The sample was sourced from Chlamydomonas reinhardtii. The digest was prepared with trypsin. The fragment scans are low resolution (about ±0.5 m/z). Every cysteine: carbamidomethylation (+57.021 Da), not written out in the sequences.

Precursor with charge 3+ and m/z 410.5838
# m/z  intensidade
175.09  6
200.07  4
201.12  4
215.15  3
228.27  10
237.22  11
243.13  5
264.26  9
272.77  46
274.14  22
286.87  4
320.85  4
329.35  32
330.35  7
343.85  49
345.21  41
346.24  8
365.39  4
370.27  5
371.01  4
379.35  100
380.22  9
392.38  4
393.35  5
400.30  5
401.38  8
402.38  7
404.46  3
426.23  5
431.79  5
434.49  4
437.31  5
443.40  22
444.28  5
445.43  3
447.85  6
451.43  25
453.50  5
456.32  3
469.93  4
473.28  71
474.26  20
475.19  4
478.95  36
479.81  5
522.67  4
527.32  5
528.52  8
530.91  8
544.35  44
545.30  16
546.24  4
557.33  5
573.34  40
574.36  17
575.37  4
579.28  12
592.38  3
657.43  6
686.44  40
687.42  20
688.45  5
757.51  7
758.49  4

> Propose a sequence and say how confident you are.
#1 KTVPFLAQAVR (99%)

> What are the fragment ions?
y1: 175.09
y2: 274.14
y3: 345.21
y4: 473.28
y4²⁺: 237.22
y5: 544.35
y5²⁺: 272.77
y6: 657.43
y6²⁺: 329.35
y8²⁺: 451.43
b4: 426.23
b5: 573.34
b6: 686.44
b6²⁺: 343.85
b7: 757.51
b7²⁺: 379.35
b8²⁺: 443.40
b9²⁺: 478.95
b10²⁺: 528.52
y4 13C: 474.26
y5 13C: 545.30
b5 13C: 574.36
b6 13C: 687.42
b7 13C: 758.49